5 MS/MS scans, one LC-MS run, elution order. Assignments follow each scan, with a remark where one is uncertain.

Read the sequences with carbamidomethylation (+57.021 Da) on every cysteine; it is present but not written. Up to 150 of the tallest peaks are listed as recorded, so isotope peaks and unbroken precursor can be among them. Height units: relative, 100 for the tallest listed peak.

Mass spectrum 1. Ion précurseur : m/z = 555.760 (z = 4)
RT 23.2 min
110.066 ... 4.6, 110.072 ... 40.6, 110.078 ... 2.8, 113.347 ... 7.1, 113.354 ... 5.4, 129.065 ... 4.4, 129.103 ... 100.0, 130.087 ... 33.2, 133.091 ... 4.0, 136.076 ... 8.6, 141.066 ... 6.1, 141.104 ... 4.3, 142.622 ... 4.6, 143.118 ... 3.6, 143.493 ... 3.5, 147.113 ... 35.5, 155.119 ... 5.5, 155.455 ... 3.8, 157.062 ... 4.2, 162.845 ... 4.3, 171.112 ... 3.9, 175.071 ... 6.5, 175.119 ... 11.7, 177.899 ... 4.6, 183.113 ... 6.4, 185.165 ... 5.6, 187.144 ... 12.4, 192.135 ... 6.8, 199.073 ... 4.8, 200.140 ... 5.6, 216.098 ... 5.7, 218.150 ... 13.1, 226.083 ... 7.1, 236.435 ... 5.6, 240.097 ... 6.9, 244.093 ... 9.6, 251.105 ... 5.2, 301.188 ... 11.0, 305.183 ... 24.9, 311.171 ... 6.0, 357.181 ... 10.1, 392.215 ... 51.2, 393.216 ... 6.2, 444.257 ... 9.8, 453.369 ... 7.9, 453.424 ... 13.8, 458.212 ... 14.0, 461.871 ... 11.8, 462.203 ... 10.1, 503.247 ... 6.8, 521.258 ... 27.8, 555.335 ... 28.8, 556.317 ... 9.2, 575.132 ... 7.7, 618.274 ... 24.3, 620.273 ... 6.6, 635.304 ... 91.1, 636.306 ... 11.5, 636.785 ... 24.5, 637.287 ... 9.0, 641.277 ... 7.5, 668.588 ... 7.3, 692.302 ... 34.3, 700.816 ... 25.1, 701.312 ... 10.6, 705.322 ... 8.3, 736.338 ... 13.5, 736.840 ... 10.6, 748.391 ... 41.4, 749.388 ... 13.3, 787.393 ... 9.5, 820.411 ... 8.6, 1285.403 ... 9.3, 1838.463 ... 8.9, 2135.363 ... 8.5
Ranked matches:
  KADEDHYREQQALNESSAK with an M+1 precursor (leaning, 75%)
  KADEDHYREQQALN(deam)ESSAK (doubtful, 10%)
The extra dalton could be deamidation or an isotope peak.
Identified fragments for the first candidate: 110.072 H immonium, 129.103 y1-18, 130.087 y1-17, 136.076 Y immonium, 147.113 y1, 157.062 internal SS-18, 175.071 internal SS, 183.113 b2-17, 200.140 b2, 216.098 internal NE-28, 218.150 y2, 226.083 internal NE-18, 244.093 internal NE, 305.183 y3, 392.215 y4, 393.216 y4 13C, 503.247 y5-18, 521.258 y5, 618.274 y6-17, 635.304 y6, 636.306 y6 13C, 636.785 b10^2, 637.287 b10^2 13C, 692.302 b11-17^2, 700.816 b11^2, 701.312 b11^2 13C, 736.338 b12^2, 736.840 b12^2 13C, 748.391 y7, 749.388 y7 13C

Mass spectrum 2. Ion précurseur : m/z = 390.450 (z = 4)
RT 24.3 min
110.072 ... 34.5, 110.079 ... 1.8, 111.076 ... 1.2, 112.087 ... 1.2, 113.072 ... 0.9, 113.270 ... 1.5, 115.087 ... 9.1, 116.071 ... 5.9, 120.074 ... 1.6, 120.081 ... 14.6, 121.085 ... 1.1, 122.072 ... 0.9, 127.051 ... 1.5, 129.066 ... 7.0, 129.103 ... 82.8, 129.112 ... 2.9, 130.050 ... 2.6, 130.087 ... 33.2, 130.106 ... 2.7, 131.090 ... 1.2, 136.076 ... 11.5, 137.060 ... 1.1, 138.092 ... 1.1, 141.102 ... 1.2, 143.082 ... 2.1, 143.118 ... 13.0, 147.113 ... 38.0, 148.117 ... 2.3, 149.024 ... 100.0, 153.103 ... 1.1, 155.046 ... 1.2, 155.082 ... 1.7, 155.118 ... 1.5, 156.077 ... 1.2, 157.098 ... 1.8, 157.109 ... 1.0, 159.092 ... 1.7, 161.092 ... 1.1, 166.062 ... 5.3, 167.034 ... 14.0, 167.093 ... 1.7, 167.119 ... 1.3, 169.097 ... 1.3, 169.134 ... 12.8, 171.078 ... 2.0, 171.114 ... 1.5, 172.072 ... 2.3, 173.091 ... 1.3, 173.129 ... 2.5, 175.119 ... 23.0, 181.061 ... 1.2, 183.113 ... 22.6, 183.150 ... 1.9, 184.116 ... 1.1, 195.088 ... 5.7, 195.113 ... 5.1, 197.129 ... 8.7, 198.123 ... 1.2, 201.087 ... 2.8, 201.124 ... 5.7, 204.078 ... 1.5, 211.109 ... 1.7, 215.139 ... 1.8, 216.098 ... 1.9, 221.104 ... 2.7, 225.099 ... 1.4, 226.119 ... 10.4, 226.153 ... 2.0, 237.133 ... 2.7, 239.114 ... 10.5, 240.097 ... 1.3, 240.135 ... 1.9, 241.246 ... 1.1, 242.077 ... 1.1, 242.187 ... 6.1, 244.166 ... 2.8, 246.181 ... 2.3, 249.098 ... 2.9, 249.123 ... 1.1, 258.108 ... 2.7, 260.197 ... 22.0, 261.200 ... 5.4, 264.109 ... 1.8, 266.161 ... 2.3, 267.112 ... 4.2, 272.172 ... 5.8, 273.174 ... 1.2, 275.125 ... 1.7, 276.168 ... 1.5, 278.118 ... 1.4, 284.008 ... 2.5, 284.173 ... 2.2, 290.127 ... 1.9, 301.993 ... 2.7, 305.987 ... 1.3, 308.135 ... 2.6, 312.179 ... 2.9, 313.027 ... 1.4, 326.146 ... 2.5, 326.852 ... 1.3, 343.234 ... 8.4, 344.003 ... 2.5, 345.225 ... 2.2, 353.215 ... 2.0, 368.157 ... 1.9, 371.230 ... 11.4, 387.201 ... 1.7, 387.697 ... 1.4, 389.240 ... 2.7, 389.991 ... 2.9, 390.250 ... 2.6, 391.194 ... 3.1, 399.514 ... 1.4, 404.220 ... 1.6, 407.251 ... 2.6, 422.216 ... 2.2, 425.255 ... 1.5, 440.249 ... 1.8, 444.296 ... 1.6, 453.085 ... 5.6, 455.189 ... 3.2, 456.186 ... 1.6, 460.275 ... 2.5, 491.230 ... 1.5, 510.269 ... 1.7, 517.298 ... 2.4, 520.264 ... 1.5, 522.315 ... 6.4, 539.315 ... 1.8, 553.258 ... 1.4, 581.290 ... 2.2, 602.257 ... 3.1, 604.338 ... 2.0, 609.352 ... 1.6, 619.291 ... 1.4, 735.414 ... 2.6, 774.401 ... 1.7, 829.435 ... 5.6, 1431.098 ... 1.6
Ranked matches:
  STHEFKPQSGAEIK (fairly confident, 90%)
Modifications: none | Formula: C68H107N19O23 | Calculated monoisotopic mass: 1557.7787 Da | Bonds covered: 8 of 13 | Order not shown by the fragments: S1-H3, P7-S9, A11-E12
Identified fragments: 110.072 H immonium, 111.076 H immonium 13C, 120.081 F immonium, 121.085 F immonium 13C, 129.103 y1-18, 130.087 y1-17, 131.090 y1-17 13C, 147.113 y1, 148.117 y1 13C, 161.092 a2, 171.078 b2-18, 216.098 internal SGA, 240.097 internal GAE-18, 242.187 y2-18, 258.108 internal GAE, 260.197 y2, 261.200 y2 13C, 308.135 b3-18, 326.146 b3, 368.157 internal THE, 371.230 y3-18, 455.189 b4, 460.275 y4, 517.298 y5, 520.264 precursor^3, 602.257 b5, 829.435 y8

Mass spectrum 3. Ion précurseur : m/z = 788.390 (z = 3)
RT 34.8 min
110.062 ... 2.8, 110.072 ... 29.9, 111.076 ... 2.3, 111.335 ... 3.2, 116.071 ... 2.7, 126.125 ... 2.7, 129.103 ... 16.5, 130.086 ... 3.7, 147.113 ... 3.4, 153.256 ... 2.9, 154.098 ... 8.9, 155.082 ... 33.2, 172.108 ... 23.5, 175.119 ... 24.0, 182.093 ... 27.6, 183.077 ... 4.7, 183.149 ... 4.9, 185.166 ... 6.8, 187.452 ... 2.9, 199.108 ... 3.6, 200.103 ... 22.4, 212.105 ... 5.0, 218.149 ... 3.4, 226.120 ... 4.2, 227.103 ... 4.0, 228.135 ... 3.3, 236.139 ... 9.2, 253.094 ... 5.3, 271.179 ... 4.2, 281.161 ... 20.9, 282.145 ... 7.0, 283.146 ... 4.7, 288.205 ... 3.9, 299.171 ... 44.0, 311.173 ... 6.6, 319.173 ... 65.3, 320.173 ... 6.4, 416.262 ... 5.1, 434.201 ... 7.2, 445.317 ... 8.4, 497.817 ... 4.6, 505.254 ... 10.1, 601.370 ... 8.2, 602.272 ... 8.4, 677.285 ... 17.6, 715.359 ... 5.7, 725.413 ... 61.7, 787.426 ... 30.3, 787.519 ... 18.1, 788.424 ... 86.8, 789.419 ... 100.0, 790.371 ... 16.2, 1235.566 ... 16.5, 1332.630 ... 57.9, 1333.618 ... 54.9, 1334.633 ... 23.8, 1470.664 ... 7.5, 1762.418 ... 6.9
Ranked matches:
  QAVINGPNVHPGASMVINEDGSR with an M+1 precursor (tentative, 55%)
  QAVIN(deam)GPNVHPGASMVINEDGSR (doubtful, 30%)
Identified fragments for the first candidate: 110.072 H immonium, 111.076 H immonium 13C, 155.082 internal GP, 172.108 a2, 175.119 y1, 182.093 b2-18, 183.077 b2-17, 200.103 b2, 212.105 internal PN, 226.120 internal PGA, 228.135 internal IN, 271.179 a3, 281.161 b3-18, 282.145 b3-17, 299.171 b3, 311.173 internal PNV, 319.173 y3, 434.201 y4, 677.285 y6, 790.371 y7, 1235.566 y12, 1332.630 y13

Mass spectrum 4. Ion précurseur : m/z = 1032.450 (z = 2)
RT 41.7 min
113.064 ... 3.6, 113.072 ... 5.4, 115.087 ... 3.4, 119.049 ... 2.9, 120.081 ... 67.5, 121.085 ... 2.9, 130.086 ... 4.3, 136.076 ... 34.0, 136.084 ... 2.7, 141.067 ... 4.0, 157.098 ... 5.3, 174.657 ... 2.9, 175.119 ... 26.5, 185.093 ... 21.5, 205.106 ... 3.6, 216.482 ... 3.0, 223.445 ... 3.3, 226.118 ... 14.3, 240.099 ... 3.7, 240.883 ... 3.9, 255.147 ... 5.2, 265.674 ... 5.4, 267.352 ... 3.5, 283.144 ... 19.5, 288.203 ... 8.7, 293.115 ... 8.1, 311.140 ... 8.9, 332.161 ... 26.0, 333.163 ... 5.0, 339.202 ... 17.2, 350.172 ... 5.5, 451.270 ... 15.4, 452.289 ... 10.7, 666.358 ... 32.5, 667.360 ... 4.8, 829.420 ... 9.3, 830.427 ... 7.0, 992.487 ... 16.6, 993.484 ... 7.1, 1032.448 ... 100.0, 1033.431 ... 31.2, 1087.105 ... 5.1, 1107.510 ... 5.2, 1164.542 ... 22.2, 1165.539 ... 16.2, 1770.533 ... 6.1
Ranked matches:
  TTFYEEQ(deam)GDYYSQYIR (leaning, 65%)
  TTFYEEQGDYYSQYIR with an M+1 precursor (doubtful, 35%)
The extra dalton could be deamidation or an isotope peak.
Identified fragments for the first candidate: 120.081 F immonium, 121.085 F immonium 13C, 136.076 Y immonium, 175.119 y1, 185.093 b2-18, 283.144 internal FY-28, 288.203 y2, 293.115 internal YE, 311.140 internal FY, 332.161 b3-18, 333.163 b3-18 13C, 350.172 b3, 451.270 y3, 666.358 y5, 667.360 y5 13C, 829.420 y6, 830.427 y6 13C, 992.487 y7, 993.484 y7 13C, 1032.448 precursor^2, 1107.510 y8, 1164.542 y9, 1165.539 y9 13C

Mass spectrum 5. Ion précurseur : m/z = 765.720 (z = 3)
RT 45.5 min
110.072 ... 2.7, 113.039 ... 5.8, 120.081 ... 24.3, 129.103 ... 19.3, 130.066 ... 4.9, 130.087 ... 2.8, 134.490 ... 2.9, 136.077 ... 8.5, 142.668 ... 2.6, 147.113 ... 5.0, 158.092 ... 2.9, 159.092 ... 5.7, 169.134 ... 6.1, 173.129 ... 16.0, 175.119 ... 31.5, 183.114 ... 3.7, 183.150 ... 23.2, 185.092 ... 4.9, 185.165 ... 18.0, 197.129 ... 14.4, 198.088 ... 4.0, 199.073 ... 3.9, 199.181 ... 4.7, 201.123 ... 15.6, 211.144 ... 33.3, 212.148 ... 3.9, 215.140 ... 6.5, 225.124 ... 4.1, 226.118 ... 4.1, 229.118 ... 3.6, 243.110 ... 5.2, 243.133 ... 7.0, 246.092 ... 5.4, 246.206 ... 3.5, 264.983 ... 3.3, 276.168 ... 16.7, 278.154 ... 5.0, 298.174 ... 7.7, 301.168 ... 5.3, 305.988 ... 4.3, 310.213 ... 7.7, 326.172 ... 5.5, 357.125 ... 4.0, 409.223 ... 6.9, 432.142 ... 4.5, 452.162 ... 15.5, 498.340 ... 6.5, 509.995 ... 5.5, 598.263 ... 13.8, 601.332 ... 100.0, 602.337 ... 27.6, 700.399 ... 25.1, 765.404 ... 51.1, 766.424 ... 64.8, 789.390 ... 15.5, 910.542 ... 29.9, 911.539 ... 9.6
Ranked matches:
  (pyro)-QLMNQSQNEELSPLVPVETR (fairly confident, 90%)
Modifications: cyclisation to pyroglutamate on the N-terminus | Formula: C97H159N27O35S | Calculated monoisotopic mass: 2294.1213 Da | Bonds covered: 7 of 19 | Order not shown by the fragments: Q1-L2, M3-Q5, S6-S12, P13-L14, P16-E18
Identified fragments: 158.092 y1-17, 173.129 internal LS-28, 175.119 y1, 183.114 internal LS-18, 183.150 internal PL-28, 185.092 internal SP, 197.129 a2, 201.123 internal LS, 211.144 internal PL, 212.148 internal PL 13C, 215.140 internal EL-28, 225.124 b2, 229.118 internal VE, 243.110 internal NQ, 243.133 internal EL, 246.092 internal MN, 276.168 y2, 298.174 internal LSP, 301.168 y5^2, 310.213 internal PLV, 326.172 internal PVE, 598.263 b5, 601.332 y5, 602.337 y5 13C, 700.399 y6, 910.542 y8, 911.539 y8 13C

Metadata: Sample: Homo sapiens. enzyme=trypsin. Fragmentation method: HCD.